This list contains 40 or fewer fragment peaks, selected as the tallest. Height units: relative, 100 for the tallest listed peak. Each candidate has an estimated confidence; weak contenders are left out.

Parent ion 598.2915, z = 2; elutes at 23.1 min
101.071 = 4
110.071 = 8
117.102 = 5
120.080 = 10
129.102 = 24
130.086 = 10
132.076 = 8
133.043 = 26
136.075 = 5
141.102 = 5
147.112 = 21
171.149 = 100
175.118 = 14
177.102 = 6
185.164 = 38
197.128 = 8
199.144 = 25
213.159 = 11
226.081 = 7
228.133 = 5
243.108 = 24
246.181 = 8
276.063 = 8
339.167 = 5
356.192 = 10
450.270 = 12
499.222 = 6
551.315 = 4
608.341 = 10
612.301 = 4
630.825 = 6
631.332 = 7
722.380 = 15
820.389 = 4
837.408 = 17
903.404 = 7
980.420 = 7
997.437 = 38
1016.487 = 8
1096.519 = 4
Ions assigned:
m/z 120.080: F immonium
m/z 129.102: y1-H2O
m/z 130.086: y1-NH3
m/z 133.043: C(cam) immonium
m/z 147.112: y1
m/z 171.149: a2
m/z 199.144: b2
m/z 246.181: y2
m/z 276.063: int C(cam)D
m/z 450.270: y4
m/z 499.222: y9 2+
m/z 551.315: y5
m/z 608.341: y6
m/z 722.380: y7
m/z 820.389: y8-NH3
m/z 837.408: y8
m/z 980.420: y9-NH3
m/z 997.437: y9
Ranked matches: {"VVC(cam)DNGTGFVK": "99%"}
Modified residues: carbamidomethylation on C3 | Elemental formula: C51H82N14O17S | Explained intensity: 63% | Cleavages seen: 8 of 10 | Organism: Homo sapiens | Precursor neutral mass: 1194.568 Da

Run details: The biological source of the sample is Homo sapiens. Conditions of this sample: run type: fraction series; strain: HCCLM3; material: cells; health: hepatocellular carcinoma; method: Q Exactive, data-dependent LC-MS/MS. Fragmentation: HCD.